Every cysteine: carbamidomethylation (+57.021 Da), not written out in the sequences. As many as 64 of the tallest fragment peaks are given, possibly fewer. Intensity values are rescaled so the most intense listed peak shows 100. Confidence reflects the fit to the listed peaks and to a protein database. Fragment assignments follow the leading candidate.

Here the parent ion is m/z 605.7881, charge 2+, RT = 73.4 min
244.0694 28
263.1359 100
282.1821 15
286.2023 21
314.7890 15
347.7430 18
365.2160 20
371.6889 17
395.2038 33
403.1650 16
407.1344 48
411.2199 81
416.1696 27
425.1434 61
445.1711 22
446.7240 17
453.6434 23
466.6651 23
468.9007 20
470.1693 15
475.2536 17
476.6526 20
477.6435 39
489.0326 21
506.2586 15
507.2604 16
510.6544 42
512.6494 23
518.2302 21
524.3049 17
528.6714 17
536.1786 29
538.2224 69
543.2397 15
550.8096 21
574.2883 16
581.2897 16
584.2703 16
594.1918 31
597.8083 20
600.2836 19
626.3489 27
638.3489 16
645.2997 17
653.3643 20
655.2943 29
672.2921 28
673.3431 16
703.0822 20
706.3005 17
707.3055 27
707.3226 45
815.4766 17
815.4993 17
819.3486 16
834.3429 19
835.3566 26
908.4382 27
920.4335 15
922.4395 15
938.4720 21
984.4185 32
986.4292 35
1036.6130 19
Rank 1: none found
Precursor neutral mass: 1209.562 Da

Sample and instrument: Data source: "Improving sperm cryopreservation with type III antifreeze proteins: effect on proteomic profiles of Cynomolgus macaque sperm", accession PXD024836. The enzyme used for digestion was trypsin. These spectra were measured on timsTOF Pro.